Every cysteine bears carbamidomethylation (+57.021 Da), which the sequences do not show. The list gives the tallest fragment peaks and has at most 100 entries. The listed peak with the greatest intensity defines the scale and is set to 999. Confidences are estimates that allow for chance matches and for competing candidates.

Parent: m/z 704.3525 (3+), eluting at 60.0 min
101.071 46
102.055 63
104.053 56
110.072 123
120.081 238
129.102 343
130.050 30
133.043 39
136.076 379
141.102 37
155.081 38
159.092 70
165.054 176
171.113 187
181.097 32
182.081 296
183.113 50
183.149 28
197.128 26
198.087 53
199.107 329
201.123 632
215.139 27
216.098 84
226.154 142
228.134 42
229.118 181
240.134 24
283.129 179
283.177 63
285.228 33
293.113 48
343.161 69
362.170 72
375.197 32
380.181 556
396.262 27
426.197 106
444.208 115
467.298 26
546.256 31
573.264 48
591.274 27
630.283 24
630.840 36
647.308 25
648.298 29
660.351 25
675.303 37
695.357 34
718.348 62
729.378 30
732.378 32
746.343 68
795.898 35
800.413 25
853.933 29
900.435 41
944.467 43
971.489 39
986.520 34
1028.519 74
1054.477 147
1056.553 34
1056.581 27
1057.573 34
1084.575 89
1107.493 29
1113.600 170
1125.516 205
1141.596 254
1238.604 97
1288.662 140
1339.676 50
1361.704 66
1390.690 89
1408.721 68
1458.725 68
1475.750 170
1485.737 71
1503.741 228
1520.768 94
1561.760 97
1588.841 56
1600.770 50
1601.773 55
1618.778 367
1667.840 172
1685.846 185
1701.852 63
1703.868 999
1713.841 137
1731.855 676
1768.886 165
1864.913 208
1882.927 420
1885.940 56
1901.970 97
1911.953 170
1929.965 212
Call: DLNTFGPKIAGMCRGIPTY
Match confidence: 98%
Modifications: only the fixed ones; Precursor error: +0.8 ppm; Bonds covered: 13 of 18; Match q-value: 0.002; Source protein: Gastrokine-1 (Gkn1, Q9CR36); Protein's organism: Mus musculus; Order not shown by the fragments: D1-L2, P7-K8, G11-R14
Matched peaks:
* 1703.868 = a16+
* 1731.855 = b16+
* 201.123 = a2+
* 380.181 = y3+
* 1882.927 = y17+
* 136.076 = imm(Y)
* 1618.778 = b15+
* 199.107 = int PT
* 182.081 = y1+
* 120.081 = imm(F)
* 1503.741 = y14-NH3+
* 1929.965 = b18+
* 1864.913 = y17-H2O+
* 1125.516 = y10+
* 171.113 = int GI
* 229.118 = b2+
* 283.129 = y2+
* 1667.840 = y15+
* 1911.953 = b18-H2O+
* 1768.886 = y16+
* 1054.477 = y9+
* 226.154 = int PK
* 1713.841 = b16-H2O+
* 444.208 = b4+
* 426.197 = b4-H2O+
* 1238.604 = y11+
* 1901.970 = a18+
* 1561.760 = b14+
* 1520.768 = y14+
* 216.098 = int NT
* 362.170 = y3-H2O+
* 343.161 = b3+
* 283.177 = int GPK
* 104.053 = imm(M)
* 1601.773 = b15-H2O+ M+1
* 198.087 = int NT-H2O
* 1600.770 = b15-H2O+
* 573.264 = b5-H2O+
* 228.134 = int LN
* 133.043 = imm(C(cam))
* 155.081 = int GP
* 1057.573 = b10+
* 732.378 = y13++
* 181.097 = int PT-H2O
* 648.298 = b6+
* 396.262 = int GPKI
* 591.274 = b5+
* 467.298 = int PKIAG
* 630.283 = b6-H2O+

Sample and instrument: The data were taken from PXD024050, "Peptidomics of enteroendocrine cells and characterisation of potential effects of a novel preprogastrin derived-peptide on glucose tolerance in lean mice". Source organism: Mus musculus. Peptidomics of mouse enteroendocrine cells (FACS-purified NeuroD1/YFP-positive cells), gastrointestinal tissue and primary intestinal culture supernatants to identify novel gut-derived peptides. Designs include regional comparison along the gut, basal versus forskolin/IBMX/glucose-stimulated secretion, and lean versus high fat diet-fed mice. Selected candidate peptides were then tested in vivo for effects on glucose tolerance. Undigested sample; no protease applied. The measurements were made on Q Exactive.